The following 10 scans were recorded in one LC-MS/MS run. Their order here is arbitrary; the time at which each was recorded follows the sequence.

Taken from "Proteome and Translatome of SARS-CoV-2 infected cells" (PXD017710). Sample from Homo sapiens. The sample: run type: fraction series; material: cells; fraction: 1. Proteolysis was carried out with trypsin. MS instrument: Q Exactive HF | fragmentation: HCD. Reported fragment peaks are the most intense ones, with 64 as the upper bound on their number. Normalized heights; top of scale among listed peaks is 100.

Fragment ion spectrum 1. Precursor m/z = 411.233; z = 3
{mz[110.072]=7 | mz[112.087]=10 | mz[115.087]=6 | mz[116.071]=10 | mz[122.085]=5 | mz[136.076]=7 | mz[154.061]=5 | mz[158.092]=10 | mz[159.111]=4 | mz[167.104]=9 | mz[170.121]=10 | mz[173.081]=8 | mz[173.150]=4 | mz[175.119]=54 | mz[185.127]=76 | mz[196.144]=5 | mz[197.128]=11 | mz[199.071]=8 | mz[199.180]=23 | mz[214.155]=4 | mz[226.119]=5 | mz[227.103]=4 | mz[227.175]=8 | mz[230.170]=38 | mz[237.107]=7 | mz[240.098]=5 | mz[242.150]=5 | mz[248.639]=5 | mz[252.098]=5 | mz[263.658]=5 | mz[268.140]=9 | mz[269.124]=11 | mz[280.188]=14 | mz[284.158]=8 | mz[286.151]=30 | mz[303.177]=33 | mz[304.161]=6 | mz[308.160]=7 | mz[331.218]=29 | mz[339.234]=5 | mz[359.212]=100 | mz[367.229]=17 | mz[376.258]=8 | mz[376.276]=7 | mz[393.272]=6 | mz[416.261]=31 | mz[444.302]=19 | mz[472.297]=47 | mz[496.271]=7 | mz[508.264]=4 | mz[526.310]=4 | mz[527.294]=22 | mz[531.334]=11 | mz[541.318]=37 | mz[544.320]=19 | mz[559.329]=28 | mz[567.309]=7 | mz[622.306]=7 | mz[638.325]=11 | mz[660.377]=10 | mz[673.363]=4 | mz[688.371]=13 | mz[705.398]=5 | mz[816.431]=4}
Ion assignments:
175.119  y1
303.177  y2
416.261  y3
544.320  y4
673.363  y5
359.212  b1
472.297  b2
559.329  b3
688.371  b4
816.431  b5
158.092  y1-NH3
286.151  y2-NH3
526.310  y4-H2O
527.294  y4-NH3
541.318  b3-H2O
331.218  a1
444.302  a2
531.334  a3
660.377  a4
214.155  internal-QI-CO
242.150  internal-QI
112.087  Imm-R-NH3
230.170  tag ion
Interpretation: (tmt)-ELSEQIQR (0.99)
Elution time: 28.6 minutes

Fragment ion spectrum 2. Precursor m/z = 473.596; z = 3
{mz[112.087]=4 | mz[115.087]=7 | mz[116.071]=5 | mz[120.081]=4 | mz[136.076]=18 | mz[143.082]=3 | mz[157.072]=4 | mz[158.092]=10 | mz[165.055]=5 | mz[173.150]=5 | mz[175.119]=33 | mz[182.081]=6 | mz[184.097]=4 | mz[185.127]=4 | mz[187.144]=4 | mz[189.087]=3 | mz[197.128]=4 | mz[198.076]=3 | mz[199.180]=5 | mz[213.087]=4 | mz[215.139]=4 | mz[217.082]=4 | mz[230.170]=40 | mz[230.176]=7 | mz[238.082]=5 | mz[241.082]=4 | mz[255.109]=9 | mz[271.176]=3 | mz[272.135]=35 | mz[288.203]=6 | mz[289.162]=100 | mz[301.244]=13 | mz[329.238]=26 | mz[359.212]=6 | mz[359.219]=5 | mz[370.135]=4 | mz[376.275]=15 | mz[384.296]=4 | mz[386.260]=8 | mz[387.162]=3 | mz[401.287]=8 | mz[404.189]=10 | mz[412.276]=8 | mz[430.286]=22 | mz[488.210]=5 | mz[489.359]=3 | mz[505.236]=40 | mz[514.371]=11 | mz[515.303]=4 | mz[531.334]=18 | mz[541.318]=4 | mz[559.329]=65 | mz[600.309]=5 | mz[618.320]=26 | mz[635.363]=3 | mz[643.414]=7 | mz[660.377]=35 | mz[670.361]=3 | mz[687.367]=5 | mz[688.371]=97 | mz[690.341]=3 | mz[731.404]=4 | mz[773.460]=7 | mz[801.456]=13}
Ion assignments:
175.119  y1
289.162  y2
404.189  y3
505.236  y4
618.320  y5
731.404  y6
329.238  b1
430.286  b2
559.329  b3
688.371  b4
801.456  b5
158.092  y1-NH3
272.135  y2-NH3
387.162  y3-NH3
488.210  y4-NH3
600.309  y5-H2O
412.276  b2-H2O
541.318  b3-H2O
670.361  b4-H2O
301.244  a1
531.334  a3
660.377  a4
773.460  a5
187.144  internal-LT-CO
189.087  internal-TD-CO
197.128  internal-LT-H2O
215.139  internal-LT
217.082  internal-TD
112.087  Imm-R-NH3
230.170  tag ion
Interpretation: (tmt)-VTEELLTDNR (0.99)
Elution time: 60.6 minutes

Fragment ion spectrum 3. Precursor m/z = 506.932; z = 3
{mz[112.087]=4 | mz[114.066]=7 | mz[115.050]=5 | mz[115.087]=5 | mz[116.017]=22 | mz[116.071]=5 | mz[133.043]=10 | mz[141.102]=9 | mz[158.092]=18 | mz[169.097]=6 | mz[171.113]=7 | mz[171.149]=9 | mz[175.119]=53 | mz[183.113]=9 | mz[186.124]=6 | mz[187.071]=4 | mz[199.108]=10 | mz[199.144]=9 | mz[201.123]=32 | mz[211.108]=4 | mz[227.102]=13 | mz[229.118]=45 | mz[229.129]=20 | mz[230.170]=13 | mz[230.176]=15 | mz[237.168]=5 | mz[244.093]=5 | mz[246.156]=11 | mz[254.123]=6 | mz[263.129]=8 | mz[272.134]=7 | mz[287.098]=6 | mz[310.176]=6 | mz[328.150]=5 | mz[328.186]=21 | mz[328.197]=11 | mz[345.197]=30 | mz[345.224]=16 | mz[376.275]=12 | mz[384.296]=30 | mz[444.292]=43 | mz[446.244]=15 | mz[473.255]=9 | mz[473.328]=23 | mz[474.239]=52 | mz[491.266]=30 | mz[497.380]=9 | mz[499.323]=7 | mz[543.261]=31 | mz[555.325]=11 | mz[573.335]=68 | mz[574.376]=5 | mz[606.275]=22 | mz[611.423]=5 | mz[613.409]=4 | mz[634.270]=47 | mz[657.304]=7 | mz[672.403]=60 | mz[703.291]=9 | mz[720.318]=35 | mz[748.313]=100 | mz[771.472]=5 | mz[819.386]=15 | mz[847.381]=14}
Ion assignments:
175.119  y1
246.156  y2
345.224  y3
444.292  y4
573.335  y5
672.403  y6
771.472  y7
345.197  b1
474.239  b2
634.270  b3
748.313  b4
847.381  b5
158.092  y1-NH3
229.129  y2-NH3
328.197  y3-NH3
555.325  y5-H2O
446.244  a2
606.275  a3
720.318  a4
819.386  a5
171.113  internal-VA
171.149  internal-VV-CO
199.144  internal-VV
201.123  internal-VE-CO
211.108  internal-VE-H2O
229.118  internal-VE
310.176  internal-VVE-H2O
328.186  internal-VVE
112.087  Imm-R-NH3
133.043  Imm-C(cam)
230.170  tag ion
Interpretation: (tmt)-DEC(cam)NVVEVVAR (0.99)
Elution time: 56.5 minutes

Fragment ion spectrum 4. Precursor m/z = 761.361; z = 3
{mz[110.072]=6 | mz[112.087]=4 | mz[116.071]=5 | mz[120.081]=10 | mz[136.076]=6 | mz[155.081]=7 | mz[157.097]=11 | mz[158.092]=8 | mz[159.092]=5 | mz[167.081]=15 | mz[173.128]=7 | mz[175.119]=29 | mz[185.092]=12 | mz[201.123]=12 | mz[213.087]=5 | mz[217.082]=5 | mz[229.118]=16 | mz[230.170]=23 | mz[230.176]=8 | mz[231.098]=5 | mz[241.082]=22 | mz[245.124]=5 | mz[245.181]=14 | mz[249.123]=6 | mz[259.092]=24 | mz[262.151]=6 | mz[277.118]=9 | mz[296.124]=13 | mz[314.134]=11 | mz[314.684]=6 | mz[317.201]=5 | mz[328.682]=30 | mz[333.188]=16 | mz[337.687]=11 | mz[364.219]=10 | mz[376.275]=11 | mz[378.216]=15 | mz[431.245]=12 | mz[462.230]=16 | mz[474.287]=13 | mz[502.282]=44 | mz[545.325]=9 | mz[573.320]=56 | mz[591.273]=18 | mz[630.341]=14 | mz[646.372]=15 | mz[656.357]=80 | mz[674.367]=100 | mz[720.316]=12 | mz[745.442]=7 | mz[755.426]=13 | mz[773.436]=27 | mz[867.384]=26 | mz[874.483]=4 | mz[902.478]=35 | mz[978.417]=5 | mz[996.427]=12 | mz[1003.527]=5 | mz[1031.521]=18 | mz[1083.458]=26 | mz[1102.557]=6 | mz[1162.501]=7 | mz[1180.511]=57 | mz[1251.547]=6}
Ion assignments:
175.119  y1
262.151  y2
333.188  y3
462.230  y4
591.273  y5
720.316  y6
867.384  y7
996.427  y8
1083.458  y9
1180.511  y10
1251.547  y11
317.201  b1
431.245  b3
502.282  b4
573.320  b5
674.367  b6
773.436  b7
902.478  b8
1031.521  b9
1102.557  b10
158.092  y1-NH3
245.124  y2-NH3
978.417  y8-H2O
1162.501  y10-H2O
656.357  b6-H2O
755.426  b7-H2O
474.287  a4
545.325  a5
646.372  a6
745.442  a7
874.483  a8
1003.527  a9
157.097  internal-PS-CO
167.081  internal-PS-H2O
173.128  internal-TV-CO
185.092  internal-PS
201.123  internal-TV
217.082  internal-SE
229.118  internal-VE
231.098  internal-EE-CO
241.082  internal-EE-H2O
249.123  internal-EF-CO
259.092  internal-EE
277.118  internal-EF
296.124  internal-PSE-H2O
314.134  internal-PSE
112.087  Imm-R-NH3
120.081  Imm-F
230.170  tag ion
Interpretation: (tmt)-SGGAATVEEAPSEFEEEASR (0.99)
Elution time: 66.1 minutes

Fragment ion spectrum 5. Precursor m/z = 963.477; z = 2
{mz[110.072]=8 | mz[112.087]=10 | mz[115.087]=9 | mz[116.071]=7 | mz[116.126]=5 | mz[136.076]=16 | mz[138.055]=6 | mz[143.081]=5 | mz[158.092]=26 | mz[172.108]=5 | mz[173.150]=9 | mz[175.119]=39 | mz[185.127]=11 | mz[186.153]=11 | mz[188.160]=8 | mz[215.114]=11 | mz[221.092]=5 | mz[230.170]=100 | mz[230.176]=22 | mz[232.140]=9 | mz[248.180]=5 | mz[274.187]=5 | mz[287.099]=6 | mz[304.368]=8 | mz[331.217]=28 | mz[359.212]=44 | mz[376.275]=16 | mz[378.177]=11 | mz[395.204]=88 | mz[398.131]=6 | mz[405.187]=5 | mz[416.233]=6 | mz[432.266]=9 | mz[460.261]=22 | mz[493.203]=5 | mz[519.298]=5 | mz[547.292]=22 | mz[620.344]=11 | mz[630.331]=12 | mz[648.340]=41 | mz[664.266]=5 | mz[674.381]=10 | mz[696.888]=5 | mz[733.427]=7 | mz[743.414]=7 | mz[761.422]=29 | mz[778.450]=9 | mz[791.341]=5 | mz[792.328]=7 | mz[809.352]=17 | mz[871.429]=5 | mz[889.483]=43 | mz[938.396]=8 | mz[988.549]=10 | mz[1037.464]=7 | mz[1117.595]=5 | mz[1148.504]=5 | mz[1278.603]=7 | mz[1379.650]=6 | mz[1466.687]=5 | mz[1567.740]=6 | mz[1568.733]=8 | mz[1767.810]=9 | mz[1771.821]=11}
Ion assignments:
175.119  y1
232.140  y2
395.204  y3
809.352  y7
938.396  y8
1037.464  y9
1278.603  y11
1379.650  y12
1466.687  y13
1567.740  y14
359.212  b1
460.261  b2
547.292  b3
648.340  b4
761.422  b5
889.483  b6
988.549  b7
1117.595  b8
158.092  y1-NH3
215.114  y2-NH3
378.177  y3-NH3
493.203  y4-NH3
664.266  y6-NH3
791.341  y7-H2O
792.328  y7-NH3
1148.504  y10-NH3
630.331  b4-H2O
743.414  b5-H2O
331.217  a1
432.266  a2
519.298  a3
620.344  a4
733.427  a5
221.092  internal-YG
287.099  internal-NGD
112.087  Imm-R-NH3
136.076  Imm-Y
230.170  tag ion
1568.733  y14 13C
Interpretation: (tmt)-ETSTLQVEQNGDYGR (0.99)
Elution time: 38.5 minutes

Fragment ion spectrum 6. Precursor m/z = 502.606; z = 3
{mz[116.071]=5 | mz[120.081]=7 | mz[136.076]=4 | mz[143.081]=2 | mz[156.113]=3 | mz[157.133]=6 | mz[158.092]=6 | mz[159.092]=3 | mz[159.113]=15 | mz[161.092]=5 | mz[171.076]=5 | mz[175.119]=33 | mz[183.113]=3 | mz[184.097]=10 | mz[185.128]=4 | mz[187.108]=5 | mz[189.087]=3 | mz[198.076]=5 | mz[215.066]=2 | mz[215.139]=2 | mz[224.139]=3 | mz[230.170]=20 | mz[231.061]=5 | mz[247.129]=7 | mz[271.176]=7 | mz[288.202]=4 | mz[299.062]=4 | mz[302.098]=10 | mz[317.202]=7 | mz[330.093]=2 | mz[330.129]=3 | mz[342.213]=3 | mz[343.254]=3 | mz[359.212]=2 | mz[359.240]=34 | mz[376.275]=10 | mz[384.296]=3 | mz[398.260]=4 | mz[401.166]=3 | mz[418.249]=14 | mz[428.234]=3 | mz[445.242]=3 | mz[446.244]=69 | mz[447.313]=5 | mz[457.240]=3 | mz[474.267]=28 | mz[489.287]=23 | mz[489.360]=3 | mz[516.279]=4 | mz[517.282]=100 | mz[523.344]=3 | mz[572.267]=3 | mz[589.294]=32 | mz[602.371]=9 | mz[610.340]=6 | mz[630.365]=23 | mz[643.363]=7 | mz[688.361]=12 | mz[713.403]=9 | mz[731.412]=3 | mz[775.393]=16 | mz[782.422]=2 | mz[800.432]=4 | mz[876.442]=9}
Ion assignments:
175.119  y1
288.202  y2
359.240  y3
474.267  y4
589.294  y5
688.361  y6
775.393  y7
876.442  y8
317.202  b1
446.244  b2
517.282  b3
630.365  b4
731.412  b5
158.092  y1-NH3
271.176  y2-NH3
342.213  y3-NH3
457.240  y4-NH3
572.267  y5-NH3
428.234  b2-H2O
713.403  b5-H2O
800.432  b6-H2O
418.249  a2
489.287  a3
602.371  a4
157.133  internal-AI-CO
159.113  internal-SV-CO
161.092  internal-TS-CO
171.076  internal-TS-H2O
185.128  internal-AI
187.108  internal-SV
189.087  internal-TS
215.139  internal-IT
231.061  internal-DD
302.098  internal-DDA
330.129  internal-VDD
401.166  internal-VDDA
230.170  tag ion
Interpretation: (tmt)-SEAITSVDDAIR (0.99)
Elution time: 60.6 minutes

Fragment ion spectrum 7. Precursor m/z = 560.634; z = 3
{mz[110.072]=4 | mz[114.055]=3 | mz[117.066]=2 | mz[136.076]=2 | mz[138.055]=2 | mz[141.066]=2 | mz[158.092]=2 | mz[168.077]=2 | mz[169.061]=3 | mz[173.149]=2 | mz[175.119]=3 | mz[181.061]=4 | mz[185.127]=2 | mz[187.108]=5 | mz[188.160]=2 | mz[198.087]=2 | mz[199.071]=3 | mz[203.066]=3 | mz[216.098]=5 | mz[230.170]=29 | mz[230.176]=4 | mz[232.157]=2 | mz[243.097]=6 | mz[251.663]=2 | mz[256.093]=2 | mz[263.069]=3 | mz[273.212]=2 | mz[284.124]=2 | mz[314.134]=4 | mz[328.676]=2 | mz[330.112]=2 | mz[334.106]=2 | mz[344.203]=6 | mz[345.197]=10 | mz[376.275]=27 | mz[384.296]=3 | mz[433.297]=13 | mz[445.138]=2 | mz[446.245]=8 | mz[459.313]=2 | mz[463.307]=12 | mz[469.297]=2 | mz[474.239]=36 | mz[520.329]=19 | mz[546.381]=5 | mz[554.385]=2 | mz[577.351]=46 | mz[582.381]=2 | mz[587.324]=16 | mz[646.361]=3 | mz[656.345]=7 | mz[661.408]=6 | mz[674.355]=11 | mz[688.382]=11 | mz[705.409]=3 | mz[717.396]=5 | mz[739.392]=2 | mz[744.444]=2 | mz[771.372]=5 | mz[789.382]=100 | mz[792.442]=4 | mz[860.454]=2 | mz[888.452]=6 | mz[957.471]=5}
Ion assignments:
376.275  y1
463.307  y2
232.157  y2 2+
520.329  y3
577.351  y4
705.409  y5
792.442  y6
345.197  b1
474.239  b2
587.324  b3
674.355  b4
789.382  b5
888.452  b6
251.663  y3-H2O 2+
688.382  y5-NH3
344.203  y5-H2O 2+
656.345  b4-H2O
771.372  b5-H2O
957.471  b7-H2O
446.245  a2
646.361  a4
860.454  a6
187.108  internal-VS
198.087  internal-SQ-H2O
203.066  internal-SD
216.098  internal-SQ
230.170  tag ion
Interpretation: (tmt)-DELSDVSQGGSK(tmt) (0.99)
Elution time: 41.2 minutes

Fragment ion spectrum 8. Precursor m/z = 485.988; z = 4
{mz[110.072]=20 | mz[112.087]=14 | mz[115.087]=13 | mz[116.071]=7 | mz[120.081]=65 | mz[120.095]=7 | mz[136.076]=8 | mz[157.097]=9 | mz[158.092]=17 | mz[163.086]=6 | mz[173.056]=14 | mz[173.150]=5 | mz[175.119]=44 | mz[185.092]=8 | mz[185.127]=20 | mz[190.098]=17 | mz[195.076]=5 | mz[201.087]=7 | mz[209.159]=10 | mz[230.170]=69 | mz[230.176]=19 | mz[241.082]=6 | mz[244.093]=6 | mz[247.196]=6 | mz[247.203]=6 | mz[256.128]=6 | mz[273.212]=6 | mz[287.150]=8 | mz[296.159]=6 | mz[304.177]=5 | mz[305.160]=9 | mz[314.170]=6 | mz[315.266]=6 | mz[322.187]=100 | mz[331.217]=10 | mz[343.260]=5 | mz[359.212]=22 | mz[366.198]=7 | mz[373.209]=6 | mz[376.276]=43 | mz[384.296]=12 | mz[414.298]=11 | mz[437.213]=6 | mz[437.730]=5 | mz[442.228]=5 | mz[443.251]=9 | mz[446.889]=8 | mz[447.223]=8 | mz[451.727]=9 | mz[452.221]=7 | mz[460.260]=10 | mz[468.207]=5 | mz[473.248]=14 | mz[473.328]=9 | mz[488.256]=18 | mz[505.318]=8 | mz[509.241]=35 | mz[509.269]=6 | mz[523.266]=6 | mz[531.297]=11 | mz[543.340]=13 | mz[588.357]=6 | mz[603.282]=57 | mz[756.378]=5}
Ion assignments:
175.119  y1
322.187  y2
437.213  y3
446.889  y10 3+
359.212  b1
488.256  b2
603.282  b3
158.092  y1-NH3
304.177  y2-H2O
305.160  y2-NH3
509.241  y8-H2O 2+
523.266  b6-NH3 2+
331.217  a1
460.260  a2
157.097  internal-PS-CO
185.092  internal-PS
112.087  Imm-R-NH3
120.081  Imm-F
230.170  tag ion
447.223  y10 3+ 13C
Interpretation: (tmt)-EEDFRRPSEEDFR (0.99)
Elution time: 34.7 minutes

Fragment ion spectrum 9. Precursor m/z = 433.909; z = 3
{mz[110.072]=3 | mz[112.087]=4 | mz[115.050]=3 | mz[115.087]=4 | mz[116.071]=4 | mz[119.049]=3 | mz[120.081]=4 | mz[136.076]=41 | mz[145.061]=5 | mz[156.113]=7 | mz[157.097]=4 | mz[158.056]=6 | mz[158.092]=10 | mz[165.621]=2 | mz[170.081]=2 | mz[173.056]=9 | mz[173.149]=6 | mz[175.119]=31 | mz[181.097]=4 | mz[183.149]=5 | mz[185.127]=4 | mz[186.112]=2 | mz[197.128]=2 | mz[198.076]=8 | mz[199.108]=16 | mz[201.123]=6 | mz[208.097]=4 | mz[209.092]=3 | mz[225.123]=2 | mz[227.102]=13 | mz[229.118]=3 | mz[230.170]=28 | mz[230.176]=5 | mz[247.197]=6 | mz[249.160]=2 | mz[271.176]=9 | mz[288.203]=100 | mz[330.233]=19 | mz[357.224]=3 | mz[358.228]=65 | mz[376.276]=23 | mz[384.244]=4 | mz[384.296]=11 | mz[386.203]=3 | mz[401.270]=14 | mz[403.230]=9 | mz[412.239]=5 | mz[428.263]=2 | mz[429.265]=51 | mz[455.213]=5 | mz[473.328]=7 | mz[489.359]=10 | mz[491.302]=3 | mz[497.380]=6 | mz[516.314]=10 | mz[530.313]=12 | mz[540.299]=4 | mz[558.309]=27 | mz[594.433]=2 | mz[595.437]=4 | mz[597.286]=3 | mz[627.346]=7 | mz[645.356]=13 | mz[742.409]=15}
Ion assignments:
175.119  y1
288.203  y2
403.230  y3
516.314  y4
645.356  y5
742.409  y6
358.228  b1
429.265  b2
558.309  b3
158.092  y1-NH3
271.176  y2-NH3
386.203  y3-NH3
627.346  y5-H2O
412.239  b2-NH3
540.299  b3-H2O
330.233  a1
401.270  a2
530.313  a3
199.108  internal-EP-CO
201.123  internal-LD-CO
209.092  internal-EP-H2O
227.102  internal-EP
229.118  internal-LD
455.213  internal-PELD
112.087  Imm-R-NH3
230.170  tag ion
Interpretation: (tmt)-QAEPELDLR (0.99)
Elution time: 48.9 minutes

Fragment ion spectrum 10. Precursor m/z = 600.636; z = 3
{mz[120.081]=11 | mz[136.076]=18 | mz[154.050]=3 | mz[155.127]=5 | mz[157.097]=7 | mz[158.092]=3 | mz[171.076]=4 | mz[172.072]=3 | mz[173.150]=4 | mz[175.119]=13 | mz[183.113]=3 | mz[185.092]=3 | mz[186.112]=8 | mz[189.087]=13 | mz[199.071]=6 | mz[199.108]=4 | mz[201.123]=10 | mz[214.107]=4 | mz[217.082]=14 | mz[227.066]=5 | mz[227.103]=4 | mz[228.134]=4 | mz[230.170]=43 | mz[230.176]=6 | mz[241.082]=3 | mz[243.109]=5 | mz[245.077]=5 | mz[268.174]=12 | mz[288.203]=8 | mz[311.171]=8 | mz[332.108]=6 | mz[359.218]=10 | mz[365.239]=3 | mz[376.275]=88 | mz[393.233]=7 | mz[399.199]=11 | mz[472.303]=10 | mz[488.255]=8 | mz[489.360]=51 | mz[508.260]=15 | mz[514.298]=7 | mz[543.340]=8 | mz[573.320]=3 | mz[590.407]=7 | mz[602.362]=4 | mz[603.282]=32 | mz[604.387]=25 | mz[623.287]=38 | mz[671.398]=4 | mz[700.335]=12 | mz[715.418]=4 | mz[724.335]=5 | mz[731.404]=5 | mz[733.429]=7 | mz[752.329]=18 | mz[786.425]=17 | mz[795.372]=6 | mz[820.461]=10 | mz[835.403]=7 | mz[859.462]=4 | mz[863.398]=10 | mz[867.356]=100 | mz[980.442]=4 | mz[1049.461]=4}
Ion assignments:
376.275  y1
489.360  y2
604.387  y3
733.429  y4
820.461  y5
393.233  b1
508.260  b2
623.287  b3
752.329  b4
867.356  b5
980.442  b6
715.418  y4-H2O
1049.461  b7-H2O
365.239  a1
724.335  a4
183.113  internal-IS-H2O
189.087  internal-SE-CO
199.071  internal-SE-H2O
201.123  internal-IS
217.082  internal-SE
227.066  internal-DE-H2O
245.077  internal-DE
332.108  internal-SED
136.076  Imm-Y
230.170  tag ion
Interpretation: (tmt)-YDDEDISEDIK(tmt) (0.99)
Elution time: 67.6 minutes